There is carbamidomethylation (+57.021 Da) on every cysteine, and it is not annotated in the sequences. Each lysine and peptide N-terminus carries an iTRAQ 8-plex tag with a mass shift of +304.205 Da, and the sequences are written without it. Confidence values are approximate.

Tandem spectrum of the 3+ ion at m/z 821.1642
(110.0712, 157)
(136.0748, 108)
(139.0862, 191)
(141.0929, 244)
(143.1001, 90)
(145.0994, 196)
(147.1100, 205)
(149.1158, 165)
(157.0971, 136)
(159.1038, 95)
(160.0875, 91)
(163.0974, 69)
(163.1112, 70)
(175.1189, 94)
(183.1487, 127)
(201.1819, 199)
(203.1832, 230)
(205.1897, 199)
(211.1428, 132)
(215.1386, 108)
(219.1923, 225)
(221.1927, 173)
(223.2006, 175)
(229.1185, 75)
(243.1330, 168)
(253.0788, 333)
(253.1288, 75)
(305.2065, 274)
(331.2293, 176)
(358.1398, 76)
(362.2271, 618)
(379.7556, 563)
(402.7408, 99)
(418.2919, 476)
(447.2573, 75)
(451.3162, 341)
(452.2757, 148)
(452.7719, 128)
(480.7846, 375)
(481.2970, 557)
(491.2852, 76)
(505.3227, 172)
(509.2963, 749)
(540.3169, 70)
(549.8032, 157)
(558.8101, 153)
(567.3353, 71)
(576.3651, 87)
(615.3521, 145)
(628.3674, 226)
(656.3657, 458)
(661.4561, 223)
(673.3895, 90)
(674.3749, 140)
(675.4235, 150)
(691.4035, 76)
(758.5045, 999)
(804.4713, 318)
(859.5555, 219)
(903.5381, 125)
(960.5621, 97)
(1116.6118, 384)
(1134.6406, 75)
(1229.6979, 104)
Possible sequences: {"LSAVEVGSSILEITPPLK": 0.99}
Modified residues: only the fixed ones; Chemical formula: C98[13C]14H193N25[15N]2O33; Calculated mass: 2460.4665 Da; Precursor error: +1.8 ppm; Share of listed intensity explained: 34%; Backbone bonds with an ion: 12 of 17; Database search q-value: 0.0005; Protein: Nuclear pore membrane glycoprotein (C7M84_024704, A0A3R7PZJ3); Location: 177-194; Neutral mass: 2460.471 Da; Specificity: one end was not made by the enzyme
Identified fragments:
y3^2	331.23
y4^2	379.76
b1	418.29
y1	451.32
b2	505.32
b3	576.37
y3	661.46
b4	675.42
y4	758.50
b5	804.47
y5	859.56
b6	903.54
b7	960.56
b9-18	1116.61
b9	1134.64
b10-18	1229.70

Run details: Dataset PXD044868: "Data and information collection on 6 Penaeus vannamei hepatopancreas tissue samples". The sample comes from Penaeus vannamei. Experimental condition: material: hepatopancreas; treatment: white spot syndrome virus infection; time: 12 h post infection. Proteolytic enzyme: trypsin. Run on Q Exactive HF.